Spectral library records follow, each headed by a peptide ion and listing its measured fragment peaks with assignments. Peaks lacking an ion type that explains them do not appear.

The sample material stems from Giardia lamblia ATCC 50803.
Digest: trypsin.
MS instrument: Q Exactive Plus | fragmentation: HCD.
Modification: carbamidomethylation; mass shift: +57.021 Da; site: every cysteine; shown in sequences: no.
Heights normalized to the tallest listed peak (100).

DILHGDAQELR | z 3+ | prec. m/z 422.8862
88.040	9	a1+
101.071	12	imm. Q
102.055	19	imm. E
110.072	26	imm. H
175.119	29	y1+
201.124	100	a2+
229.117	14	b2+
244.092	11	internal GDA
288.203	21	y2+
417.246	18	y3+
463.227	12	y8++
528.279	11	y4-NH3+
788.391	12	y7+
Confidence in the match: 99%

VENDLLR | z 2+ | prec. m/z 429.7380
72.081	93	imm. V
84.045	9	imm. E-H2O
86.097	100	imm. L/I
87.056	4	imm. N
88.040	5	imm. D
102.055	8	imm. E
175.119	17	y1+
201.123	33	a2+
229.118	16	b2+
288.204	5	y2+
401.287	9	y3+
516.315	6	y4+
630.357	30	y5+
759.400	11	y6+
Confidence in the match: 99%

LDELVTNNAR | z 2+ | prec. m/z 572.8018
84.045	13	imm. E-H2O
86.097	100	imm. L/I
87.056	5	imm. N
102.055	15	imm. E
175.119	17	y1+
185.165	7	internal LV-CO
201.123	25	a2+
213.160	7	internal LV
215.139	10	internal EL-CO
216.098	4	internal TN
217.081	4	internal DE-CO
229.118	51	b2+
243.133	10	internal EL
245.076	14	internal DE
358.161	49	b3+
360.200	4	y3+
443.251	5	a4+
457.230	5	internal DELV
471.245	10	b4+
474.242	13	y4+
558.265	4	y5-NH3+
575.290	72	y5+
657.331	5	y6-NH3+
674.358	58	y6+
787.442	22	y7+
916.487	17	y8+
1031.510	13	y9+
Confidence in the match: 99%

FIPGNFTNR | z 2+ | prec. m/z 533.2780
74.061	3	imm. T
86.097	66	imm. L/I
87.056	2	imm. N
112.087	1	imm. R-NH3
120.081	51	imm. F
127.087	6	internal PG-CO
155.081	21	internal PG
175.119	9	y1+
233.165	72	a2+
261.160	9	b2+
269.124	10	internal PGN
289.161	3	y2+
390.209	10	y3+
394.196	2	y7-H2O++
394.688	16	y7-NH3++
403.201	100	y7++
416.192	2	internal PGNF
537.277	10	y4+
651.321	17	y5+
691.314	3	y6-NH3+
708.343	40	y6+
788.375	4	y7-NH3+
805.395	78	y7+
Confidence in the match: 99%